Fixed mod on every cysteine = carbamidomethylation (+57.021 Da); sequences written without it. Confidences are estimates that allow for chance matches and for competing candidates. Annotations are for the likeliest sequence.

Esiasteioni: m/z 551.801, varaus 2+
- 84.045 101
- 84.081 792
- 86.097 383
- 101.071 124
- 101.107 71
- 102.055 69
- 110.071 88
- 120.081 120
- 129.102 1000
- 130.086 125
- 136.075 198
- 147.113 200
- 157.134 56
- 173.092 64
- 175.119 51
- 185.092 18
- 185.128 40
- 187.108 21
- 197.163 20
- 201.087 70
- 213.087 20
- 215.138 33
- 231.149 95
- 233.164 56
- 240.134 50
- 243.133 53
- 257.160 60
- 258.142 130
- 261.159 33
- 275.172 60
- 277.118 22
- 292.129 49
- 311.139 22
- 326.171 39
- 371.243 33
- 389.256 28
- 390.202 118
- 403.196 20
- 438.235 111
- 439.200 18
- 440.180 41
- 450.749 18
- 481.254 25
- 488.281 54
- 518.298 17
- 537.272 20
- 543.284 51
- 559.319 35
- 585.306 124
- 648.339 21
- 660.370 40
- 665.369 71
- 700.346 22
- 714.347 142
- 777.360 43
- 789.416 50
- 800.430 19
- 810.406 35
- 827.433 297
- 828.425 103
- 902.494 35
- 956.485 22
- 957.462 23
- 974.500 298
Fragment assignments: 147.113 = y(1) | 275.172 = y(2) | 438.235 = y(3) | 585.306 = y(4) | 714.347 = y(5) | 827.433 = y(6) | 974.500 = y(7) | 389.256 = b(3) | 518.298 = b(4) | 665.369 = b(5) | 828.425 = b(6) | 956.485 = b(7) | 129.102 = y(1)-H2O | 130.086 = y(1)-NH3 | 257.160 = y(2)-H2O | 258.142 = y(2)-NH3 | 957.462 = y(7)-NH3 | 371.243 = b(3)-H2O | 648.339 = b(5)-NH3 | 101.107 = a(1) | 800.430 = a(6) | 543.284 = prec-NH3 2+ | 215.138 = internal IE-CO | 233.164 = internal FI-CO | 243.133 = internal IE | 261.159 = internal FI | 277.118 = internal EF | 292.129 = internal YQ | 311.139 = internal FY | 390.202 = internal FIE | 439.200 = internal FYQ | 440.180 = internal EFY | 537.272 = internal FIEF | 84.045 = immonium E-H2O | 84.081 = immonium K-NH3 | 86.097 = immonium L/I | 101.071 = immonium Q | 102.055 = immonium E | 120.081 = immonium F | 136.075 = immonium Y
Leading candidate: KFIEFYQK, near certain
Modifications: none
Intensity explained: 84%
Bond coverage: 7 of 7
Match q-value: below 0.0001
Species: Sordaria macrospora
Order not shown by the fragments: none

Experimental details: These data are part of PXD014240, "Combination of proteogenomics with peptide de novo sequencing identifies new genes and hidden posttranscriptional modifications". The analysed material came from Sordaria macrospora. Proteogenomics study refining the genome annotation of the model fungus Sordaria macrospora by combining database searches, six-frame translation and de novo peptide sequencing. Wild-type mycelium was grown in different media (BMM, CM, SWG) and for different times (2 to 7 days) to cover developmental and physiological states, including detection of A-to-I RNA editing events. Digested with trypsin.